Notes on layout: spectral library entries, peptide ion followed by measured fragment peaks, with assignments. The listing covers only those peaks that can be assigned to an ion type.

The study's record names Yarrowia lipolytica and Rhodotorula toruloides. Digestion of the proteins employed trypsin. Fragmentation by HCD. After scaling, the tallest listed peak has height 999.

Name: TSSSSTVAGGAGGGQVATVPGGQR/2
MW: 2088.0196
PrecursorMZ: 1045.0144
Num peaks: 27
175.118 36 y1
417.219 20 y4
497.247 25 y5-17
514.273 999 y5
613.341 111 y6
632.288 62 b7-18
650.296 23 b7
703.325 35 b8-18
714.388 116 y7
785.425 172 y8
884.494 77 y9
888.407 33 b11-18
1036.013 22 precursor-18^2
1069.573 44 y11
1126.596 80 y12
1183.616 256 y13
1205.544 20 b15
1254.653 96 y14
1304.603 37 b16
1311.674 142 y15
1368.698 414 y16
1375.652 22 b17
1439.734 429 y17
1458.676 20 b18-18
1538.804 75 y18
1557.746 50 b19-18
1575.770 24 b19
Probability correct: 99%

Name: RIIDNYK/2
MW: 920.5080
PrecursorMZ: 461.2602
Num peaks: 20
129.101 443 y1-18
130.085 322 y1-17
136.075 818 Y immonium
147.112 592 y1
270.191 70 b2
310.175 185 y2
383.275 110 b3
407.193 68 y3-17
424.218 308 y3
452.252 88 precursor-18^2
452.746 389 precursor-17^2
481.271 61 b4-17
498.303 879 b4
539.243 48 y4
595.317 108 b5-17
612.346 999 b5
652.328 58 y5
747.413 638 a6
758.382 77 b6-17
775.408 532 b6
Probability correct: 99%